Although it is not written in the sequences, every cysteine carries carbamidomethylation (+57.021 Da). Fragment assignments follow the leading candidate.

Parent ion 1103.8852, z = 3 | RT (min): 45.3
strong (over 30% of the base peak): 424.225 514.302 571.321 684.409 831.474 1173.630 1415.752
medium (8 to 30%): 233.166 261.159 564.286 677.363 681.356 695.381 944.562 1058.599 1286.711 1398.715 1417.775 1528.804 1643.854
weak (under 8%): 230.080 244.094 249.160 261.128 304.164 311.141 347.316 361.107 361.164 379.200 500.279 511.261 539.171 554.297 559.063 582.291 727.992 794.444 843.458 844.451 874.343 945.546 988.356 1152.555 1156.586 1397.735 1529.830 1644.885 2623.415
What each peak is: 304.164 = y2 +ER, 514.302 = y4 +PI, 571.321 = y5 +G, 684.409 = y6 +L, 831.474 = y7 +F, 944.562 = y8 +I, 1058.599 = y9 +N, 1173.630 = y10 +D, 1286.711 = y11 +L, 1415.752 = y12 +E, 1643.854 = y14 +DI, 261.159 = b2 +IF, 424.225 = b3 +Y, 695.381 = b6 +ISA, 794.444 = b7 +V, 554.297 = y5-NH3, 1156.586 = y10-NH3, 1397.735 = y12-H2O, 1398.715 = y12-NH3, 677.363 = b6-H2O, 233.166 = a2, 230.080 = internal DN, 244.094 = internal NE, 311.141 = internal FY
Assignment: IFYISAVNNEGESNQDIELDNIFLGPIER (99%)
Bonds covered: 15 of 28 | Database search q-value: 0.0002 | Precursor neutral mass: 3308.634 Da

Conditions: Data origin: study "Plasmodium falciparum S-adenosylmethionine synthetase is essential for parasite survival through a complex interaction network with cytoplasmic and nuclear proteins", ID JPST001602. The sample: organism: Plasmodium falciparum; strain: NF54; extract: streptavidin pull-down of biotinylated proteins; method: nanoLC-MS/MS Orbitrap Exploris 480 DDA positive mode. For digestion, trypsin was used. Fragmentation | HCD.